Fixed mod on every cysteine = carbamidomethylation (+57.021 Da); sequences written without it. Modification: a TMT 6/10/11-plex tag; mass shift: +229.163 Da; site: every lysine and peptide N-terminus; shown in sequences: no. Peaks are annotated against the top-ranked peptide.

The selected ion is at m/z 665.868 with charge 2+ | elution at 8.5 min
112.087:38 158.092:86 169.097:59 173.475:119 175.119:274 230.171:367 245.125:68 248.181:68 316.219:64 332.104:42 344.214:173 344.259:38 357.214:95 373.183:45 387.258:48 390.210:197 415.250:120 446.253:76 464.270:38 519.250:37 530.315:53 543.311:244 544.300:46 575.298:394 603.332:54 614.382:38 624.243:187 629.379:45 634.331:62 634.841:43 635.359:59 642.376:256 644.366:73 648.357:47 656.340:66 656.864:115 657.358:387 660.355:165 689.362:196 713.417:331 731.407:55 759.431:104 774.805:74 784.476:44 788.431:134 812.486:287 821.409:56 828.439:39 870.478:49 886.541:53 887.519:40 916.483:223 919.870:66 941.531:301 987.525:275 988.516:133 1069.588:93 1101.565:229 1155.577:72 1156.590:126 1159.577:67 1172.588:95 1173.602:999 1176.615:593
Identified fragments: 175.119 y1+, 390.210 y3+, 519.250 y4+, 689.362 y6+, 788.431 y7+, 916.483 y8+, 987.525 y9+, 344.214 b1+, 415.250 b2+, 543.311 b3+, 642.376 b4+, 713.417 b5+, 812.486 b6+, 941.531 b7+, 1069.588 b8+, 158.092 y1-NH3+, 245.125 y2-NH3+, 373.183 y3-NH3+, 316.219 a1+, 387.258 a2+, 614.382 a4+, 656.864 precursor-H2O++, 657.358 precursor-NH3++, 112.087 imm R-NH3, 230.171 tag ion
Interpretation: NAQVAVEQSR
Match confidence: 0.99
PTMs: only the fixed ones
Explained intensity: 48%
Bonds covered: 9 of 9
From protein: F-ATPase gamma subunit (CHLRE_15g635850v5, A0A2K3CWG2)
Position in protein: 77-86
Protein's organism: Chlamydomonas reinhardtii
Observed mass: 1329.721 Da
Residues the ladder does not order: none

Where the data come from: Sample organism: Chlamydomonas reinhardtii. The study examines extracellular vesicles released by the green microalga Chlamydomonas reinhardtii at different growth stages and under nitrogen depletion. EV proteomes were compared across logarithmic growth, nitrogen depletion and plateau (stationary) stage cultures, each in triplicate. Protease for the digest: trypsin. MS2 spectra: HCD, acquired on Orbitrap Fusion.